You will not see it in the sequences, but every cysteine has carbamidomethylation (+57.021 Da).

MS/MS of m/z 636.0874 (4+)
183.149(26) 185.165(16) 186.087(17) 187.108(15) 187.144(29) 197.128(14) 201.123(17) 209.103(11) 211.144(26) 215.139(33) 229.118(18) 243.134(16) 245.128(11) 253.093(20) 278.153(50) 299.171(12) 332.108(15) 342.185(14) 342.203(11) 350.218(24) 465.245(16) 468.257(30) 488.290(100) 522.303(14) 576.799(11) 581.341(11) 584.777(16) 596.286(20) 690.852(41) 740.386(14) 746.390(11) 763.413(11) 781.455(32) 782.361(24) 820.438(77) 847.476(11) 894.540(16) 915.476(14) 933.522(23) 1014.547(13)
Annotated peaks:
ion	m/z
int(PI-CO)	183.149
a2	185.165
int(GQ)	186.087
int(LD-CO)	201.123
int(PI)	211.144
int(LD)	229.118
int(EL)	243.134
int(FP)	245.128
int(HD)	253.093
y2	278.153
int(LGQ)	299.171
int(PIM)	342.185
int(LLD)	342.203
b3	350.218
b4	465.245
y4	488.290
b9(2+)	576.799
b5	596.286
b11(2+)	690.852
b12(2+)	740.386
y6-NH3	746.390
y6	763.413
b6	782.361
y7	820.438
y8	933.522
Proposed peptide: LVHDMWKELLDVELGQFPIMK
Certainty: 99%
Modified residues: none
Backbone bonds with an ion: 12 of 20
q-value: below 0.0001
Source protein: Aspartate--tRNA ligase (aspS, B6EGJ1)
Protein positions: 251-271
Protein's organism: Aliivibrio salmonicida
Order taken from the database: L1-H3, K7-L9, L10-D11, Q16-F17, P18-I19, M20-K21
Apparently also in the isolation window: LTSDEIKQVISLIHAQL, charge 3, m/z 636.70; its peaks: b2 215.139, y4 468.257, y5 581.341, y7 781.455, y8 894.540, b8 915.476, b9 1014.547

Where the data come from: Sample species: Aliivibrio salmonicida LFI1238. Conditions of this sample: strain: LFI1238; medium: minimal medium with 1% beta-chitin as sole carbon source; time: mid-exponential phase. Protein cleavage by trypsin. How were the spectra acquired? On Q Exactive, using HCD.